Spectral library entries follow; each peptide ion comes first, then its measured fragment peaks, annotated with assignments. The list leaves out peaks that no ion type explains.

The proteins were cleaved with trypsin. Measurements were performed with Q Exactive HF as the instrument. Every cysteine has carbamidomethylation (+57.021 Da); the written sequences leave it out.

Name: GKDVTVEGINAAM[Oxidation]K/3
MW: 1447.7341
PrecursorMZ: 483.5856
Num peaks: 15
102.055 38 E immonium
104.053 100 M immonium
129.102 92 y1-H2O
130.086 25 y1-NH3
147.113 50 y1
186.123 23 b2
230.150 16 y2-CH4SO
294.146 32 y2
365.185 22 y3
372.226 22 y4-CH4SO
436.222 20 y4
486.269 40 y5-CH4SO
501.264 18 b5
550.266 55 y5
720.369 16 y7
P(correct): 99%